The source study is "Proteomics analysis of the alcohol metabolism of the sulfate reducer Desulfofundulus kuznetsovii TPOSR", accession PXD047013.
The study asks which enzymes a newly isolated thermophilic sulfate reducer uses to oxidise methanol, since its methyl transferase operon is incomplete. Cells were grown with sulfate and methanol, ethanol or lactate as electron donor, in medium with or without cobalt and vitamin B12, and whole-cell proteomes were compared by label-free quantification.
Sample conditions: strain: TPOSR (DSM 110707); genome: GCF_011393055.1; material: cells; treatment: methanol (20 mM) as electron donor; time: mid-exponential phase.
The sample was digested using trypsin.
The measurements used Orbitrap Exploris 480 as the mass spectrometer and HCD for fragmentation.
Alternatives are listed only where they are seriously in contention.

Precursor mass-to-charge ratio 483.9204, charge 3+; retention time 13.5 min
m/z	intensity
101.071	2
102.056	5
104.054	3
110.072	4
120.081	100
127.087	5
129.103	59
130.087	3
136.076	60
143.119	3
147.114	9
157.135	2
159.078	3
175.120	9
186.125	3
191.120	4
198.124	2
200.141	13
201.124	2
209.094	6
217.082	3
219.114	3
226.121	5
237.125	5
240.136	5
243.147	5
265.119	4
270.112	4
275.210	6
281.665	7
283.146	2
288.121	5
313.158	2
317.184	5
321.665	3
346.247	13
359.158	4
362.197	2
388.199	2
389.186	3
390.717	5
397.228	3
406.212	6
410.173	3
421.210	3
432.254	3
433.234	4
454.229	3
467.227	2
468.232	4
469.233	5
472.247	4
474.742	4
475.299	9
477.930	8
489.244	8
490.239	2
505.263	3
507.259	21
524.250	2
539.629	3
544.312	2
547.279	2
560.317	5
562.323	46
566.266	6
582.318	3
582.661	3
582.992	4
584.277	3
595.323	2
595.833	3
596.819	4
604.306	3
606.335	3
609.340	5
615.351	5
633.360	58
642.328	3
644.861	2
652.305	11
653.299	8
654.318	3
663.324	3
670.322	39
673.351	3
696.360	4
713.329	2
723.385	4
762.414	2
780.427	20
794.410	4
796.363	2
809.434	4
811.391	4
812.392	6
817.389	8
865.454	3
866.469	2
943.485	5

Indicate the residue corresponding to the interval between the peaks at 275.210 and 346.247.
The observed gap, 71.037, agrees with the residue mass of alanine (A), 71.037.

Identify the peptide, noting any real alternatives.
NKYTYFASEAKK - 0.99

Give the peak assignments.
147.114 = y1, 275.210 = y2, 346.247 = y3, 562.323 = y5, 281.665 = y5(2+), 633.360 = y6, 317.184 = y6(2+), 780.427 = y7, 390.717 = y7(2+), 943.485 = y8, 472.247 = y8(2+), 604.306 = y10(2+), 243.147 = b2, 406.212 = b3, 507.259 = b4, 670.322 = b5, 817.389 = b6, 129.103 = y1-18, 130.087 = y1-17, 544.312 = y5-18, 615.351 = y6-18, 762.414 = y7-18, 226.121 = b2-17, 388.199 = b3-18, 389.186 = b3-17, 489.244 = b4-18, 490.239 = b4-17, 652.305 = b5-18, 653.299 = b5-17, 642.328 = a5, 159.078 = int. AS, 191.120 = int. FA-28, 200.141 = int. AK, 217.082 = int. SE, 219.114 = int. FA, 237.125 = int. YT-28, 265.119 = int. YT, 270.112 = int. ASE-18, 288.121 = int. ASE, 359.158 = int. ASEA, 102.056 = immonium E, 120.081 = immonium F, 136.076 = immonium Y